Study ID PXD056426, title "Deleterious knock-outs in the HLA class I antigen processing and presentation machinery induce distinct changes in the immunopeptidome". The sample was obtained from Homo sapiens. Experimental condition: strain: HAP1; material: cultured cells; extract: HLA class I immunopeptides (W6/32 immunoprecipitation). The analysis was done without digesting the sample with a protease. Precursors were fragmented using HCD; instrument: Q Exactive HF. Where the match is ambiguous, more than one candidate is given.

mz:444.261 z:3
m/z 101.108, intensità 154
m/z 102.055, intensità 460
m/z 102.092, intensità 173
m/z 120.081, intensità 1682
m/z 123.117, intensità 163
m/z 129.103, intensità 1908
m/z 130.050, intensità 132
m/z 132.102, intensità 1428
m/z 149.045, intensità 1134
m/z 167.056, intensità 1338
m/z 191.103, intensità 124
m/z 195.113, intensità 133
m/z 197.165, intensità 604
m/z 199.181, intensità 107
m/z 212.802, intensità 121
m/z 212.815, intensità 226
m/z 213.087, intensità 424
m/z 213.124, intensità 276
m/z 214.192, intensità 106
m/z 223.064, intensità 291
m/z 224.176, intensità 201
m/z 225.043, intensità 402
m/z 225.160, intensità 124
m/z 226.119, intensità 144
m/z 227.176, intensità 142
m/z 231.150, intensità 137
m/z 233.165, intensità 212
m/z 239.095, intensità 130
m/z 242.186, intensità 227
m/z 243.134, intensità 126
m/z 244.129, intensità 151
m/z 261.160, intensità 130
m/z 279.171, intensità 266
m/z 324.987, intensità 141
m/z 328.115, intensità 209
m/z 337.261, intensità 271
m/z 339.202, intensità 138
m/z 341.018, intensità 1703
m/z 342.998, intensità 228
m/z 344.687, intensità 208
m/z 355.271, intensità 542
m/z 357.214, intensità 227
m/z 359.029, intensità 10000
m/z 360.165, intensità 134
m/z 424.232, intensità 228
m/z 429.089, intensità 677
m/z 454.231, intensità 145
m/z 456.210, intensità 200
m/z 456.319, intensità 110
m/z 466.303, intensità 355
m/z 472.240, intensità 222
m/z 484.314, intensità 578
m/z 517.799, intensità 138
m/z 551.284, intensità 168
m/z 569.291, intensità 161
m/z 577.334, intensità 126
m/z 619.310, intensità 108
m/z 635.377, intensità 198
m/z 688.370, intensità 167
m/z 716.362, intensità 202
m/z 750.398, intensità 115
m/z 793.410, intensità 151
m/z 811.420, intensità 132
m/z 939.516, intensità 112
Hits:
#1 KLLEPDDKLFI (firm, 99%)
Calculated monoisotopic mass: 1329.7544 Da; Matched intensity: 28%; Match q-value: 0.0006; Protein match: Phospholipid-transporting ATPase VD (ATP10D, Q9P241); Position in protein: 935-945; Measured neutral mass: 1329.761 Da; Order taken from the database: K1-L2
What each peak is: imm(F) 120.08 | y1 132.10 | b4 484.31 | b3 355.27 | imm(E) 102.06 | b4-H2O 466.30 | b3-H2O 337.26 | y2 279.17 | y7++ 424.23 | int. DKL 357.21 | b2 242.19 | int. DDKL 472.24 | int. PDD 328.12 | int. PDDKLF 716.36 | b2-H2O 224.18 | int. PDDK 456.21 | y5 635.38 | int. PDDKL 569.29 | a1 101.11 | b7-H2O 793.41 | b9-H2O++ 517.80 | b7 811.42 | y2-H2O 261.16 | b2-NH3 225.16 | y6 750.40 | b8 939.52 | a4 456.32 | a2 214.19